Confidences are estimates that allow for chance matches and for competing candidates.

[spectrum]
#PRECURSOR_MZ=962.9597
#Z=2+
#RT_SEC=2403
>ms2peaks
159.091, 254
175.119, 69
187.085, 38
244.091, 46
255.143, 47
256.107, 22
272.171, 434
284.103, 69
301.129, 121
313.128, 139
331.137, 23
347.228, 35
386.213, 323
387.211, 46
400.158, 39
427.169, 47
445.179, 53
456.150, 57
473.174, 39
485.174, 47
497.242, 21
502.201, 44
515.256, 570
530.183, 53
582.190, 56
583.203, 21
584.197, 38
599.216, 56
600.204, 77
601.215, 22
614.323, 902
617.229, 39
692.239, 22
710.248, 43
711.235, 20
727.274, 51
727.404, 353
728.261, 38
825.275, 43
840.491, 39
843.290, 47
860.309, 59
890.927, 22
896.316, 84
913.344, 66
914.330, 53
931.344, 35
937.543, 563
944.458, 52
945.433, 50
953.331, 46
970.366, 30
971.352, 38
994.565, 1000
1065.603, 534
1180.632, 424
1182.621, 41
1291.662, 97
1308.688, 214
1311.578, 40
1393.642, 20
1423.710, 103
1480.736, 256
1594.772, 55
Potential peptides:
  GSWNGDQDAGPLLVENPR (confidence 99%)
Theoretical neutral mass: 1923.9075 Da
Error: -1.4 ppm
Matched intensity: 89%
Cleavages seen: 16 of 17
Protein match: Neuroligin-3 (NLGN3, Q9NZ94)
Protein positions: 685-702
Organism: Homo sapiens
Observed mass: 1923.905 Da
Stretches of unproven order: G1-S2
Annotation:
| m/z | ion |
|---|---|
| 159.091 | imm W |
| 175.119 | y1 |
| 244.091 | int. DQ |
| 255.143 | y2-NH3 |
| 272.171 | y2 |
| 301.129 | int. WN |
| 313.128 | b3-H2O |
| 331.137 | b3 |
| 386.213 | y3 |
| 427.169 | b4-H2O |
| 445.179 | b4 |
| 473.174 | int. WNGD |
| 485.174 | b5-NH3 |
| 497.242 | y4-H2O |
| 502.201 | b5 |
| 515.256 | y4 |
| 599.216 | b6-H2O |
| 600.204 | b6-NH3 |
| 614.323 | y5 |
| 617.229 | b6 |
| 727.274 | b7-H2O |
| 727.404 | y6 |
| 728.261 | b7-NH3 |
| 840.491 | y7 |
| 843.290 | b8-NH3 |
| 860.309 | b8 |
| 890.927 | y16^2+ |
| 913.344 | b9-H2O |
| 914.330 | b9-NH3 |
| 931.344 | b9 |
| 937.543 | y8 |
| 970.366 | b10-H2O |
| 971.352 | b10-NH3 |
| 994.565 | y9 |
| 1065.603 | y10 |
| 1180.632 | y11 |
| 1291.662 | y12-NH3 |
| 1308.688 | y12 |
| 1311.578 | b13 |
| 1393.642 | b14-NH3 |
| 1423.710 | y13 |
| 1480.736 | y14 |
| 1594.772 | y15 |

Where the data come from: Derived from Homo sapiens. Fragmentation method: HCD.